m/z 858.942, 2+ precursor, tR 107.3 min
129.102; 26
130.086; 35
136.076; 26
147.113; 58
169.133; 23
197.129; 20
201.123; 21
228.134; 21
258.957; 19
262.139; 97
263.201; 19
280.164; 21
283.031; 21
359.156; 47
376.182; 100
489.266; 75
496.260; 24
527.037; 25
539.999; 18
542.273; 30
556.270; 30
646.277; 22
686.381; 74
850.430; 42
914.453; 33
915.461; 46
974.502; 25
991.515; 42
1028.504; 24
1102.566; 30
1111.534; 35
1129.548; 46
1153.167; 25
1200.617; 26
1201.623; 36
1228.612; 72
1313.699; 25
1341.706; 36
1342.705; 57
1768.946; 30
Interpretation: TEDLRDAINTVINDK 99%
Chemical formula: C71H121N21O28; Calculated mass: 1715.8690 Da; Intensity explained: 71%; Backbone bonds with an ion: 9 of 14; Observed mass: 1715.869 Da
Assignments:
129.102: y(1)-H2O
130.086: y(1)-NH3
147.113: y(1)
201.123: int. TV
228.134: int. IN
262.139: y(2)
359.156: y(3)-NH3
376.182: y(3)
489.266: y(4)
556.270: b(10)-H2O(2+)
686.381: y(12)(2+)
850.430: precursor-NH3(2+)
914.453: b(8)
1028.504: b(9)
1102.566: y(10)
1111.534: b(10)-H2O
1129.548: b(10)
1200.617: a(11)
1201.623: a(11) 13C
1228.612: b(11)
1313.699: a(12)
1341.706: b(12)
1342.705: b(12) 13C

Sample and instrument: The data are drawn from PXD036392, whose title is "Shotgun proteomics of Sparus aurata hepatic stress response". Species: Sparus aurata. Protein cleavage by trypsin. The peptides were measured on Q Exactive.